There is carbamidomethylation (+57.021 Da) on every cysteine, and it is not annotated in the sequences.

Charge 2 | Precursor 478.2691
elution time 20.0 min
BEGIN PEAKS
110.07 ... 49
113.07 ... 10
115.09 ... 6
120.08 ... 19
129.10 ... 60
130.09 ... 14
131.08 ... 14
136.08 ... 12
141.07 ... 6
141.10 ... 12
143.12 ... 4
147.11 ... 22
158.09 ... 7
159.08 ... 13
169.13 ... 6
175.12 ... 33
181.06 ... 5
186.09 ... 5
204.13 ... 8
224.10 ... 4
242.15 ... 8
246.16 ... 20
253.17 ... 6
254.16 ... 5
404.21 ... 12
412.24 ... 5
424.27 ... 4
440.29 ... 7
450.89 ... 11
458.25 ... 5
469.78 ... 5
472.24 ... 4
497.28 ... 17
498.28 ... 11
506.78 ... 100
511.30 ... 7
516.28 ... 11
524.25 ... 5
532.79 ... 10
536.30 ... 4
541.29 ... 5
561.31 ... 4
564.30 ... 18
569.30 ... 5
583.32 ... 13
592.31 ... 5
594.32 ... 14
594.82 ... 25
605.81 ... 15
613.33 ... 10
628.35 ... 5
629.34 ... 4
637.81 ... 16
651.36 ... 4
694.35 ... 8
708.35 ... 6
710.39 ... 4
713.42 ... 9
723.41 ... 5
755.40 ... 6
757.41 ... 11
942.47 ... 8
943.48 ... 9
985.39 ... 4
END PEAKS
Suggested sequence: KGEAGLPGAR [60%]; else none of these [40%]
Observed mass: 954.524 Da
Fragment matches:
y1	175.12
y2	246.16
b8	710.39
y1-NH3	158.09

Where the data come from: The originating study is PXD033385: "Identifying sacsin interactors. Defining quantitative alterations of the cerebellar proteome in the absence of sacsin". Species listed for the study: Homo sapiens and Mus musculus. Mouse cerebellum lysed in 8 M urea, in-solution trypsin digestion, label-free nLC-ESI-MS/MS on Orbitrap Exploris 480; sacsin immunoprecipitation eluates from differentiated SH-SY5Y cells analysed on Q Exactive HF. Conditions of this sample: strain: C57BL/6; material: cerebellum; genotype: wild type; extract: whole tissue lysate (8 M urea); method: Orbitrap Exploris 480. Cleaved with trypsin. Precursors were fragmented using HCD.